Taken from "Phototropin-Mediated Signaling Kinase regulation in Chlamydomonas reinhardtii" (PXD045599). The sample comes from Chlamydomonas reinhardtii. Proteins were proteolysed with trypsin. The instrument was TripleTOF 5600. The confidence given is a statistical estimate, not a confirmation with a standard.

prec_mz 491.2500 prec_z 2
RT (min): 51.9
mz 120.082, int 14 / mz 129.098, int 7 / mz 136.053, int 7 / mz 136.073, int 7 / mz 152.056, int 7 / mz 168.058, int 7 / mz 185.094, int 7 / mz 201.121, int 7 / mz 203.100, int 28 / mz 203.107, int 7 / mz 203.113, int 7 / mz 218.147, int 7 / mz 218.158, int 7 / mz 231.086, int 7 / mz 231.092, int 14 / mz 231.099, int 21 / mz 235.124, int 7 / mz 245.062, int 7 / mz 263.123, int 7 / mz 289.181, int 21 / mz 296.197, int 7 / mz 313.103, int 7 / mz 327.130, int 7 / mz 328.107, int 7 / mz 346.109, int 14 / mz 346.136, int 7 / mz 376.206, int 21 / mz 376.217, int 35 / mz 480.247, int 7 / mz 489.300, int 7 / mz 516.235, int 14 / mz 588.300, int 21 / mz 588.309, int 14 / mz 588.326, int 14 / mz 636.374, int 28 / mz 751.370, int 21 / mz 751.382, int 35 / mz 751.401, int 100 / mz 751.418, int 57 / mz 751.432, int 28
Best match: TEDFISAAK, probability 99%
Modifications: none
Molecular formula: C43H68N10O16
Calculated mass: 980.4815 Da
Precursor error: +4.0 ppm
Matched intensity: 41%
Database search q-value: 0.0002
Neutral mass: 980.485 Da
Peaks accounted for:
| m/z | ion |
|---|---|
| 120.082 | immonium F |
| 201.121 | y2-NH3 |
| 203.100 | a2 |
| 218.147 | y2 |
| 231.099 | b2 |
| 376.206 | y7++ |
| 376.217 | y4 |
| 489.300 | y5 |
| 636.374 | y6 |
| 751.401 | y7 |